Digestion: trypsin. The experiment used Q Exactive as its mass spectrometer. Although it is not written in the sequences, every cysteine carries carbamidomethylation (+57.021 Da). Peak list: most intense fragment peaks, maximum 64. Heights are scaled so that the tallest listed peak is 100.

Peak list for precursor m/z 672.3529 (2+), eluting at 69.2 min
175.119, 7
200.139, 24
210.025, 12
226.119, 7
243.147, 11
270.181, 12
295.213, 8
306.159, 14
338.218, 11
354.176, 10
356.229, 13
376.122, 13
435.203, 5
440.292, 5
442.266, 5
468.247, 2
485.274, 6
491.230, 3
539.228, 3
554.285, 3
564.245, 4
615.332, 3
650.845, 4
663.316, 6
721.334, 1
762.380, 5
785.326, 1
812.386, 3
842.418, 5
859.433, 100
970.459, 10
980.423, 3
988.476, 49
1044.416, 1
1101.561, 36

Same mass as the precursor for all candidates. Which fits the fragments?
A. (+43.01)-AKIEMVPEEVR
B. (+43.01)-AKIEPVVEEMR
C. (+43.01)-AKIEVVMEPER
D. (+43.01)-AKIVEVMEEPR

Option B, (+43.01)-AKIEPVVEEMR. Matched b and y fragment ions: 8 for A, 13 for B, 8 for C and 6 for D.

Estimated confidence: probable, 90%
Peak assignments: [(175.119, "y1"), (226.119, "b2-NH3"), (243.147, "b2"), (306.159, "y2"), (338.218, "b3-H2O"), (356.229, "b3"), (435.203, "y3"), (468.247, "b4-NH3"), (485.274, "b4"), (554.285, "internal PVVEE"), (564.245, "y4"), (615.332, "y10++"), (663.316, "y5"), (762.380, "y6"), (859.433, "y7"), (970.459, "y8-H2O"), (988.476, "y8"), (1101.561, "y9")]